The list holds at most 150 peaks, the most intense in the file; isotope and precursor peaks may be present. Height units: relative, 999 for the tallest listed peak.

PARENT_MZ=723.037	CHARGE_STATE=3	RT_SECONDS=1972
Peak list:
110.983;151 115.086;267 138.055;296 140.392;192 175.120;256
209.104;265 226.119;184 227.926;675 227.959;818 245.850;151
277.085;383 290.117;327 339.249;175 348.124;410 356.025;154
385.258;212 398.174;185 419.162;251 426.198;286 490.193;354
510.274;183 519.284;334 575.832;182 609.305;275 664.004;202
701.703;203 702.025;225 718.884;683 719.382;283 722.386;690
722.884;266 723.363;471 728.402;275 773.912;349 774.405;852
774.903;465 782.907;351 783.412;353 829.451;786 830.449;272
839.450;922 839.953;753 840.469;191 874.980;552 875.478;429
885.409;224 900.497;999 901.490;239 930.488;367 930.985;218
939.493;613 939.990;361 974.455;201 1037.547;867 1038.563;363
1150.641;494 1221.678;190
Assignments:
| m/z | ion |
|---|---|
| 175.120 | y1 |
| 385.258 | y3 |
| 728.402 | y6 |
| 829.451 | y7 |
| 900.497 | y8 |
| 1037.547 | y9 |
| 519.284 | y9²⁺ |
| 1150.641 | y10 |
| 1221.678 | y11 |
| 718.884 | y13²⁺ |
| 782.907 | y14²⁺ |
| 839.450 | y15²⁺ |
| 874.980 | y16²⁺ |
| 939.493 | y17²⁺ |
| 290.117 | b3 |
| 419.162 | b4 |
| 490.193 | b5 |
| 510.274 | y9-H2O²⁺ |
| 773.912 | y14-H2O²⁺ |
| 774.405 | y14-NH3²⁺ |
| 930.488 | y17-H2O²⁺ |
| 226.119 | b3-CH4SO |
| 426.198 | b5-CH4SO |
| 115.086 | a2 |
| 701.703 | precursor-CH4SO³⁺ |
| 209.104 | int HA |
| 277.085 | int M(+15.99)E |
| 348.124 | int AM(+15.99)E |
| 719.382 | y13²⁺ isotope |
| 774.903 | y14-NH3²⁺ isotope |
| 783.412 | y14²⁺ isotope |
| 830.449 | y7 isotope |
| 839.953 | y15²⁺ isotope |
| 875.478 | y16²⁺ isotope |
| 930.985 | y17-H2O²⁺ isotope |
| 939.990 | y17²⁺ isotope |
Leading candidate: AAM(+15.99)EALQSQALHATSQQPLR (prob. 99%)
PTMs: oxidation on M3
Formula: C90H151N29O31S
Calculated mass: 2166.0852 Da
Matched intensity: 71%
From protein: Septin-8 (Septin8, Q8CHH9)
Observed mass: 2166.089 Da
Stretches of unproven order: A1-M3, S8-Q9, S15-Q17, P18-L19

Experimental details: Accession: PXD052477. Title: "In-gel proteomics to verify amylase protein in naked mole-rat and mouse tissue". The study's record names Mus musculus and Heterocephalus glaber. Sample details: extract: in-gel tryptic digest. The peptides come from proteins digested with trypsin. The mass spectrometer used was Orbitrap Exploris 480, with HCD as the fragmentation method.